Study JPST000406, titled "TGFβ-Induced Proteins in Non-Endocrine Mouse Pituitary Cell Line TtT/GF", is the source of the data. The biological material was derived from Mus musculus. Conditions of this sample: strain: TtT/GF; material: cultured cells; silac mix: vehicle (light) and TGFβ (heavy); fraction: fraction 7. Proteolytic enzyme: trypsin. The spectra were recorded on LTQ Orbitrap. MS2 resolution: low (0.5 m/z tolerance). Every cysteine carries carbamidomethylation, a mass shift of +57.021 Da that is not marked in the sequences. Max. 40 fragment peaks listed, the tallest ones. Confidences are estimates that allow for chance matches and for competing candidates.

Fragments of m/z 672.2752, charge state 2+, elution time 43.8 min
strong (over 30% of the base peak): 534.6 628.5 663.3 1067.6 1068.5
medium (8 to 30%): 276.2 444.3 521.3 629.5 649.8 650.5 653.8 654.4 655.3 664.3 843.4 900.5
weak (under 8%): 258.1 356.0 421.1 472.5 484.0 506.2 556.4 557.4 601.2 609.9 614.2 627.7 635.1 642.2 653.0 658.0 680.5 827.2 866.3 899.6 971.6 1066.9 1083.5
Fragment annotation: 680.5 y5 | 843.4 y6 | 900.5 y7 | 1068.5 y9 | 534.6 y9^2 | 276.2 b2 | 444.3 b4 | 827.2 b7 | 258.1 b2-18 | 663.3 parent-18^2
Potential peptides:
1. CDPAGYYCGFK(+6) | 0.99
Molecular formula: C53[13C]6H80N14O18S2; Calculated mass: 1342.5418 Da; Backbone bonds with an ion: 5 of 10; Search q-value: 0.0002; From protein: Proteasome subunit alpha type-6 (Psma6, Q9QUM9); Position in protein: 154-164; Protein's organism: Mus musculus; Residues the ladder does not order: C1-D2, P3-A4, C8-K11